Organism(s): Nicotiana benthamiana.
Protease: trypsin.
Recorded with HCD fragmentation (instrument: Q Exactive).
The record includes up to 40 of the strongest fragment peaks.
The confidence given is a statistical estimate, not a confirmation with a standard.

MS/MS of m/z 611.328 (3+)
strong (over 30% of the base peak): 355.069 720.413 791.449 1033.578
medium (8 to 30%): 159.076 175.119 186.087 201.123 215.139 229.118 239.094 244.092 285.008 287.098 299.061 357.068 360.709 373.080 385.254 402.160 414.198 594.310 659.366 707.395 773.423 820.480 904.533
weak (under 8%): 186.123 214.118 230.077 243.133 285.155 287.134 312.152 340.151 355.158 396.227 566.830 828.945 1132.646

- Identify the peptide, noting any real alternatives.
  SAQDIANVELAPTHPIR
Probability correct: 0.99

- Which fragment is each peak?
  720.413,y6
791.449,y7
1033.578,y9
904.533,y8
244.092,int. QD
159.076,b2
385.254,y3
402.160,b4
175.119,y1
707.395,y13-NH3^2
360.709,y6^2
659.366,y12^2
186.087,int. AN
414.198,int. DIAN
201.123,int. DI-CO
229.118,int. DI
215.139,int. EL-CO
773.423,y14^2
1132.646,y10
285.155,int. ANV
243.133,int. EL
396.227,y7^2
566.830,y10^2
287.134,b3
186.123,int. NV-CO
214.118,int. NV
828.945,y15-NH3^2